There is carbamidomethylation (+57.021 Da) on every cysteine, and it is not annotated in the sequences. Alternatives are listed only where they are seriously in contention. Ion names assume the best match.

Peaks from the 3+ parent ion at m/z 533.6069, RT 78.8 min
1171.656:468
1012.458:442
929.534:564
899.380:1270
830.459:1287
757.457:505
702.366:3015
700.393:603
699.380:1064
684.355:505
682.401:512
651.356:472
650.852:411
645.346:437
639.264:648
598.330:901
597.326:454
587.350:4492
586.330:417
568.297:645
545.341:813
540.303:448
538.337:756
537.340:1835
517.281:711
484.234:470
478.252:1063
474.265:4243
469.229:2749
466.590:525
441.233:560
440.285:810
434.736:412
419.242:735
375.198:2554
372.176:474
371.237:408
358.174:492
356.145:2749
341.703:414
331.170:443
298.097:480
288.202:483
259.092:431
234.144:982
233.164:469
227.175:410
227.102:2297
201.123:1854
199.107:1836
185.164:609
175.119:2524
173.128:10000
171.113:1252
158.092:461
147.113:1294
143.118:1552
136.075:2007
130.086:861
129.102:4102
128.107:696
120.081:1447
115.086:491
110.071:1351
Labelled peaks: 110.071: Imm-H, 136.075: Imm-Y, 158.092: y1-17, 175.119: y1, 358.174: y3-17, 375.198: y3, 474.265: y4, 587.350: y5, 757.457: y7, 899.380: b8, 1012.458: b9
Leading candidate: YPHCAVNGLLVAER (high)
Chemical formula: C70H111N21O20S
Precursor mass error: -2.9 ppm
Explained intensity: 25%
Backbone bonds with an ion: 6 of 13
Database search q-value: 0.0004
Observed mass: 1597.799 Da
Residues whose order the peaks leave open: Y1-N7, A12-E13

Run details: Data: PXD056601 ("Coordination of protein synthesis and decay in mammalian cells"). Sample species: Mus musculus. The proteins had been digested by trypsin. For these measurements the instrument was Orbitrap Exploris 480 and fragmentation was done by HCD.